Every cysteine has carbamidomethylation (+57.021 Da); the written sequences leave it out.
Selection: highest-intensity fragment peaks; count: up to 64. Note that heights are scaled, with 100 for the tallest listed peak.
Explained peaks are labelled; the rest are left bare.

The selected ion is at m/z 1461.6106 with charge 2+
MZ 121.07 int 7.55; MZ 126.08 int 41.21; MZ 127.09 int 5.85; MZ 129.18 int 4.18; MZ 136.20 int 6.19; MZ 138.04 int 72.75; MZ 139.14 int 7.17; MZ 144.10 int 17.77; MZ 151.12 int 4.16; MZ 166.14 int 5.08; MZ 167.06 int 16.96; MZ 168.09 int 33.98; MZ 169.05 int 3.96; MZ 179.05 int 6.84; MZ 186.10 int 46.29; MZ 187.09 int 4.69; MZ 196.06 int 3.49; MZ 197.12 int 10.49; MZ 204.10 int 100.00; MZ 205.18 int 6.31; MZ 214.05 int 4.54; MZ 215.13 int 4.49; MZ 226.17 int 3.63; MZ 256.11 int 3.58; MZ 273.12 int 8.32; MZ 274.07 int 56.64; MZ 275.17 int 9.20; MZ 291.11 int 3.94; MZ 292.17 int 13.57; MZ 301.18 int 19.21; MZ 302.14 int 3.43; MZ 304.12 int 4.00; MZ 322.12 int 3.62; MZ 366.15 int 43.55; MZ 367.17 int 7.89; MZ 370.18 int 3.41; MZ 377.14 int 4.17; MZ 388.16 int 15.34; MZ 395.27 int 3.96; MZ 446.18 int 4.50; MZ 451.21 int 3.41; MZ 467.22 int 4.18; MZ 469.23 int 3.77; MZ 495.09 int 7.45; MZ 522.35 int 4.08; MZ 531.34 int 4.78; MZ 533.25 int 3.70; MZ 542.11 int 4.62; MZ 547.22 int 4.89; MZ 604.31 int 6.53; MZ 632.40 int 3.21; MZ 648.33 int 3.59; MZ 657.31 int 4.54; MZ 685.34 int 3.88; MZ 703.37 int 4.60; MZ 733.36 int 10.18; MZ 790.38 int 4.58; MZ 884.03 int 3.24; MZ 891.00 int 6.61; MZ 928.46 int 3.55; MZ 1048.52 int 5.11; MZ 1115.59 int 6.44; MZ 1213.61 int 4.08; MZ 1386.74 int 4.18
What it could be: no peptide assigned

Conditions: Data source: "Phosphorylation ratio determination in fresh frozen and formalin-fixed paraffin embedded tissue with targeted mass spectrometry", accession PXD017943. Sample source (organism): Homo sapiens. Sample details: material: fresh frozen brain tissue; clinical group: normal brain. The instrument was Orbitrap Fusion Lumos. Fragments were measured at unit resolution, so match them within 0.5 m/z.